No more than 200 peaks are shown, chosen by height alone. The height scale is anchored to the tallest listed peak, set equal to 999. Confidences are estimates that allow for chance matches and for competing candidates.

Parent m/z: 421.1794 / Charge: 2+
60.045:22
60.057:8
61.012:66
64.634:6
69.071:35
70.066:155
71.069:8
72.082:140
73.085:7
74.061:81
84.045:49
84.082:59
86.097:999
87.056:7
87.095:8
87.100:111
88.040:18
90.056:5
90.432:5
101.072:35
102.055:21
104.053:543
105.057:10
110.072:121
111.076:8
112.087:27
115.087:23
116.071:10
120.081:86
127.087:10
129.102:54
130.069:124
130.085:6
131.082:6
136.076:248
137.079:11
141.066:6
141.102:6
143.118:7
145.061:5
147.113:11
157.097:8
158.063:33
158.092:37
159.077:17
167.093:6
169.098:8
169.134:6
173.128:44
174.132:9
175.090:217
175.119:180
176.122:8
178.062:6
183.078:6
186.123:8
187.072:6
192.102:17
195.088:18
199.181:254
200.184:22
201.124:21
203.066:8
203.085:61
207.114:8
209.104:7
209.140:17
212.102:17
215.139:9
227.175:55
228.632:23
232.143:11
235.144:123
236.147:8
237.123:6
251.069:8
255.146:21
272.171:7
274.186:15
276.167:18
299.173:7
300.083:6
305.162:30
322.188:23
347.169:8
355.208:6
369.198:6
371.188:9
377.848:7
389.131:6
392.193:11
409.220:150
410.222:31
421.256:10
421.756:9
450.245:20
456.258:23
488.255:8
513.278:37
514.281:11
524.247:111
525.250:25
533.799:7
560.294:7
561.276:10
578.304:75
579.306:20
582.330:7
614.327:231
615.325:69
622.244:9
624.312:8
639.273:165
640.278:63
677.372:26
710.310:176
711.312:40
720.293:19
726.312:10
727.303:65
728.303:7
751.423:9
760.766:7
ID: MADDSFR, 0.99
Elemental formula: C34H52N10O13S; Calculated monoisotopic mass: 840.3436 Da; Error: +0.8 ppm; Explained intensity: 34%; Bond coverage: 6 of 6; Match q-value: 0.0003; From protein: Uncharacterized protein (MXAN_3953, Q1D5E0); Residues: 646-652; Precursor neutral mass: 840.344 Da; Residues the ladder does not order: none
Annotation: 60.05 is imm(S), 88.04 is imm(D), 104.05 is imm(M), 105.06 is imm(M) M+1, 112.09 is imm(R-17), 120.08 is imm(F), 158.09 is y(1)-17, 175.09 is a(2), 175.12 is y(1), 176.12 is y(1) M+1, 203.09 is b(2), 305.16 is y(2)-17, 322.19 is y(2), 389.13 is internal-ADDS, 392.19 is y(3)-17, 409.22 is y(3), 410.22 is y(3) M+1, 524.25 is y(4), 525.25 is y(4) M+1, 622.24 is y(5)-17, 639.27 is y(5), 640.28 is y(5) M+1, 710.31 is y(6), 711.31 is y(6) M+1

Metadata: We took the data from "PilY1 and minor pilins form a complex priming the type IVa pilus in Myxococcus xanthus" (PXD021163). Sample from Myxococcus xanthus DK 1622. The study asks how PilY1 and four minor pilins contribute to type IVa pilus extension in Myxococcus xanthus. Label-free proteomics was used on whole-cell extracts of cells grown on CTT agar and on pull-downs of tagged PilY1.3 or PilW3 against tagged GFP controls, to find interaction partners within the pilus machine. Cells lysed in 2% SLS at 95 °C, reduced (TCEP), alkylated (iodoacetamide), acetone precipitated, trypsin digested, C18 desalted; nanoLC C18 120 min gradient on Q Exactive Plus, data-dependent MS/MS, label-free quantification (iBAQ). Experimental condition: strain: DK1622 derivative. Enzyme: trypsin.